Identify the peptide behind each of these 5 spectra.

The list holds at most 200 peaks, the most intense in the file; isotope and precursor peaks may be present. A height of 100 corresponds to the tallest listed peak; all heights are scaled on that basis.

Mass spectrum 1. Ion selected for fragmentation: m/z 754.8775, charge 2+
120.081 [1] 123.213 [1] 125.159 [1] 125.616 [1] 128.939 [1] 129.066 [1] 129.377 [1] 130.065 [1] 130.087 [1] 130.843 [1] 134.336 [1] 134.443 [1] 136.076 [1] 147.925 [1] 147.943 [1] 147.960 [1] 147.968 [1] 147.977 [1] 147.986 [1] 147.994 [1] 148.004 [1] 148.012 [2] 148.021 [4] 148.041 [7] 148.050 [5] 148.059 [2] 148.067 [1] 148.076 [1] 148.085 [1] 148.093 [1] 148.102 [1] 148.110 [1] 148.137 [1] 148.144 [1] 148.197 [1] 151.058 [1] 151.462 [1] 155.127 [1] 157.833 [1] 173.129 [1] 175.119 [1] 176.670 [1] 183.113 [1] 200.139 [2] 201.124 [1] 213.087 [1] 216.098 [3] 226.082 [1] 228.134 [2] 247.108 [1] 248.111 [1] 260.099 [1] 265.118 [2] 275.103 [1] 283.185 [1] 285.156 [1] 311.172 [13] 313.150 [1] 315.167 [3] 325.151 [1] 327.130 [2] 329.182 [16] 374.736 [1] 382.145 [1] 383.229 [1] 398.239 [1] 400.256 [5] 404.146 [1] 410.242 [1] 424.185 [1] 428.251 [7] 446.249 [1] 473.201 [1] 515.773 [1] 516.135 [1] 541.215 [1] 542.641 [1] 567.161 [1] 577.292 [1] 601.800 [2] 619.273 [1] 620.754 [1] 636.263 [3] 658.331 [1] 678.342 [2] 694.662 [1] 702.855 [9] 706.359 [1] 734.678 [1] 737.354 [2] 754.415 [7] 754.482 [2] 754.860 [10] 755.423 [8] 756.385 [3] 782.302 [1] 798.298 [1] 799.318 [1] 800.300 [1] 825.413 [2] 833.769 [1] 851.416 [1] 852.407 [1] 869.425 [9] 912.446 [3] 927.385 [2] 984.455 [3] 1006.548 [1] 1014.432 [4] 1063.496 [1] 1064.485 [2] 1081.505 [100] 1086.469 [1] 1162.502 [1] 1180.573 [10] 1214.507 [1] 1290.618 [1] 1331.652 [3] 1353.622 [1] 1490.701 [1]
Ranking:
1. LSQVPDNPPDYQK[Label:13C(6)15N(2)]: 0.99
Chemical formula: C60[13C]6H101N15[15N]2O23; Mass error: +0.4 ppm; Neutral mass: 1507.740 Da
Assigned peaks:
Imm-Y	136.076
y1+	155.127
a2+	173.129
b2-H2O+	183.113
int(QV-CO)	200.139
b2+	201.124
int(PD)	213.087
int(SQ)	216.098
int(QV)	228.134
y2+	283.185
b3-H2O+	311.172
int(SQV)	315.167
int(PDN)	327.130
b3+	329.182
a4+	400.256
b4-H2O+	410.242
int(PDNP)	424.185
b4+	428.251
y3+	446.249
int(PPDY)	473.201
int(PDNPPD)	636.263
y5+	658.331
b7-NH3+	737.354
y7-NH3+	852.407
y7+	869.425
y8+	984.455
y9-NH3+	1064.485
y9+	1081.505
y10+	1180.573
y11-H2O+	1290.618

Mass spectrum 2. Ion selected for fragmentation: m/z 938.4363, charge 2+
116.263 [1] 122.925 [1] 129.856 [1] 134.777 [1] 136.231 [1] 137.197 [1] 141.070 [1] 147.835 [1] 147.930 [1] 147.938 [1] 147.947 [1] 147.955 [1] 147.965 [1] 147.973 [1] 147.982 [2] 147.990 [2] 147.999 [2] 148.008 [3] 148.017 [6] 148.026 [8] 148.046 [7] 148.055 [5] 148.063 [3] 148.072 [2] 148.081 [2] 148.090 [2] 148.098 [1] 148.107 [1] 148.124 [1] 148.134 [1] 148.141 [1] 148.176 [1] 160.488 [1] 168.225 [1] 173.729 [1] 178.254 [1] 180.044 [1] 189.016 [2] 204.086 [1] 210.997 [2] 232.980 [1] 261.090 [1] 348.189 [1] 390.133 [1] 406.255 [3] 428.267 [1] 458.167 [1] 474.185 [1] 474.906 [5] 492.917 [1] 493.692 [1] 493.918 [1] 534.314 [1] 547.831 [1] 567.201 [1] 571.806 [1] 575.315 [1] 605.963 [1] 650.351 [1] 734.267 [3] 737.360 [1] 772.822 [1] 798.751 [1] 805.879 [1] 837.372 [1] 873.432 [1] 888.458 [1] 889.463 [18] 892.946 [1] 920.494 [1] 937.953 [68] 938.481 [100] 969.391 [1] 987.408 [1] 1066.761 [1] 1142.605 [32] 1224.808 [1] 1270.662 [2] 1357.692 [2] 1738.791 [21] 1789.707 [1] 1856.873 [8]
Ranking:
1. MEEESGAPGVPSGNGAPGPK[Label:13C(6)15N(2)]: 0.90
Chemical formula: C71[13C]6H122N20[15N]2O30S; Mass error: +1.1 ppm; Neutral mass: 1874.858 Da
Assigned peaks:
b2+	261.090
b3+	390.133
y4+	406.255
y6+	534.314
y13++	571.806
b7+	734.267
y10+	889.463
b10-H2O+	969.391
b10+	987.408
y13+	1142.605
y15+	1270.662
y16+	1357.692

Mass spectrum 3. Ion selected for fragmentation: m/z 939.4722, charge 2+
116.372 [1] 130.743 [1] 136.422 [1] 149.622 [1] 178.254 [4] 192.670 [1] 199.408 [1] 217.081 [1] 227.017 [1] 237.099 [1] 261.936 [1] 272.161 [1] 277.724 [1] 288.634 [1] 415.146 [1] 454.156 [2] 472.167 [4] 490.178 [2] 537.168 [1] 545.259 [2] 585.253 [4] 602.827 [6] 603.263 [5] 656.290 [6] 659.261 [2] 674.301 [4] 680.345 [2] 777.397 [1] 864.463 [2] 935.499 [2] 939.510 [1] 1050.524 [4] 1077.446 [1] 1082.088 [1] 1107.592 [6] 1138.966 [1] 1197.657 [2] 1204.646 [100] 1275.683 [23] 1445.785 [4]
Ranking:
1. ESDTGLAPPALWDLAADK[Label:13C(6)15N(2)]: 0.90
Chemical formula: C77[13C]6H128N18[15N]2O29; Mass error: +0.0 ppm; Neutral mass: 1876.930 Da
Assigned peaks:
b2+	217.081
int(TGL)	272.161
b4-H2O+	415.146
b5-H2O+	472.167
b5+	490.178
b6-H2O+	585.253
y11++	602.827
b6+	603.263
b7-H2O+	656.290
b7+	674.301
int(PPALWD)	680.345
y10+	1107.592
y11+	1204.646
y12+	1275.683
y14+	1445.785

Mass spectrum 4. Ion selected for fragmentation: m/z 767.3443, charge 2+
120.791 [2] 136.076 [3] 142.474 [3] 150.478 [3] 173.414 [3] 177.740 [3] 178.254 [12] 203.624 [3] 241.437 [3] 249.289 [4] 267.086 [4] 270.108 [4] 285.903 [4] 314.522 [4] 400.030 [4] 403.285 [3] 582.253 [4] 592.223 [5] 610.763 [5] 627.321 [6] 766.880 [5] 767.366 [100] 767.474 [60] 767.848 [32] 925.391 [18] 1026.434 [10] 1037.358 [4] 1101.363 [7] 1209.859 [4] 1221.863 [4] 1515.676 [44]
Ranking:
1. ELAGHTGYLSC[Carbamidomethyl]C[Carbamidomethyl]R[Label:13C(6)15N(4)]: 0.90
Chemical formula: C56[13C]6H98N16[15N]4O21S2; Mass error: +0.1 ppm; Neutral mass: 1532.674 Da
Assigned peaks:
Imm-Y	136.076
y9++	582.253
y4+	592.223
y10++	610.763
y7+	925.391
y8+	1026.434

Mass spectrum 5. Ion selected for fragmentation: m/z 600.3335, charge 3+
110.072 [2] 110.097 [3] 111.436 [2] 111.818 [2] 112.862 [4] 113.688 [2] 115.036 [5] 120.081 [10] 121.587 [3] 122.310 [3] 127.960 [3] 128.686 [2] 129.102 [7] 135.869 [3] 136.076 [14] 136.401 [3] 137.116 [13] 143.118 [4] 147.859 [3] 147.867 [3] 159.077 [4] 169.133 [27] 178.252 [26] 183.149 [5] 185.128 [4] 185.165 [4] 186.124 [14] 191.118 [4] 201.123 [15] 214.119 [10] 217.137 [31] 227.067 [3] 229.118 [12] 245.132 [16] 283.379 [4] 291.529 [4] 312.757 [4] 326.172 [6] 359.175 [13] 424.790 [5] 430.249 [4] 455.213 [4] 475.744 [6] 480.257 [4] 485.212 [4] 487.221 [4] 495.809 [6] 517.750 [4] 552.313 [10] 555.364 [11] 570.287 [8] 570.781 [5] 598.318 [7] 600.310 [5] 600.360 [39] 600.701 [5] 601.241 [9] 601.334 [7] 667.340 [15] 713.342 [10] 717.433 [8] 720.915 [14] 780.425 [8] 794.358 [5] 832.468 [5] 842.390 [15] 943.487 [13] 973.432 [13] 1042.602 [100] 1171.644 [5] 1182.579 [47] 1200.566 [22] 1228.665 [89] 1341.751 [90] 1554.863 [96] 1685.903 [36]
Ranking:
1. IMNVIGEPIDER[Label:13C(6)15N(4)]GPIK[Label:13C(6)15N(2)]: 0.99
Chemical formula: C66[13C]12H133N15[15N]6O24S; Mass error: +0.5 ppm; Neutral mass: 1797.979 Da
Assigned peaks:
y1-H2O+	137.116
int(NV-CO)	186.124
int(ID-CO)	201.123
int(NV)	214.119
a2+	217.137
int(ID)	229.118
b2+	245.132
int(PID)	326.172
b3+	359.175
int(EPID)	455.213
y6+	717.433
y13++	720.915
y7+	832.468
y9+	1042.602
y10+	1171.644
y11+	1228.665
y12+	1341.751
y14+	1554.863
y15+	1685.903

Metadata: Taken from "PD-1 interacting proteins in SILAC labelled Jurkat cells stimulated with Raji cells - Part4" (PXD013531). The sample originates from Homo sapiens. The study identifies proteins that interact with PD-1 in Jurkat T cells expressing Twin-Strep-tagged PD-1 after contact with SILAC heavy-labelled Raji B cells, expressing or lacking PD-L1, that present the superantigen SEE. Cells were analysed before stimulation and after 2 min of stimulation, in three independent replicates. Protein digestion was performed with trypsin. Instrument of acquisition: Orbitrap Fusion Lumos. Fragment m/z values are singly charged equivalents where a charge could be assigned, and as recorded otherwise.